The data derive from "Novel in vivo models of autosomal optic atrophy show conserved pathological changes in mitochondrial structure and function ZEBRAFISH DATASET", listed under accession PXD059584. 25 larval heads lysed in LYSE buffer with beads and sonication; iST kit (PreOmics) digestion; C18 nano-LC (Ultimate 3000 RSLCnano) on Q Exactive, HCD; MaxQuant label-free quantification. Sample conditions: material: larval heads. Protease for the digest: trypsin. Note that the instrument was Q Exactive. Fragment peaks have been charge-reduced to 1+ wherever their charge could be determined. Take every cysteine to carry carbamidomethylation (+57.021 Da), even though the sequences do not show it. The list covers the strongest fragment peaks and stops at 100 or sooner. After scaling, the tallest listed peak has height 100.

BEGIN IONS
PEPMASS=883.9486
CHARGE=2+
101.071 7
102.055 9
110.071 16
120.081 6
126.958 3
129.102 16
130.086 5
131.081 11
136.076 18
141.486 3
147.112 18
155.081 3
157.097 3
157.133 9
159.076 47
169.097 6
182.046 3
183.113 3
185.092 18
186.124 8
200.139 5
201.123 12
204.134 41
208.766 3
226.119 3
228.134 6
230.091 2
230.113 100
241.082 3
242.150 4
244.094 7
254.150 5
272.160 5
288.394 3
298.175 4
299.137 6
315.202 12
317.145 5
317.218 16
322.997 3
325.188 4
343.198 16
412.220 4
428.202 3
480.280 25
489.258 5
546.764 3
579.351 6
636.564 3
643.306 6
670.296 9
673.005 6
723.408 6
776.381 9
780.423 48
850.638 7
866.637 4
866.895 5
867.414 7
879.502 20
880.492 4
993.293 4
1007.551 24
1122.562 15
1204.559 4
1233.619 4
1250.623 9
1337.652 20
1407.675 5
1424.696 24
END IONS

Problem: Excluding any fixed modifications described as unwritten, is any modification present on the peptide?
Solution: None.

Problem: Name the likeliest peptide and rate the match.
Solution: SAALSSQDGAVGGSVYLGK (99%)

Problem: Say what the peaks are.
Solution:
101.071,immonium Q
129.102,y1-H2O
130.086,y1-NH3
131.081,a2
136.076,immonium Y
147.112,y1
157.097,int VG
159.076,b2
183.113,int LS-H2O
186.124,y2-H2O
201.123,int LS
204.134,y2
228.134,int GAV
230.113,b3
244.094,int QD
254.150,int ALS-H2O
272.160,int ALS
315.202,a4
317.218,y3
325.188,b4-H2O
343.198,b4
412.220,b5-H2O
480.280,y4
579.351,y5
723.408,y7
780.423,y8
879.502,y9
1007.551,y11
1233.619,y13-NH3
1250.623,y13
1337.652,y14
1407.675,y15-NH3
1424.696,y15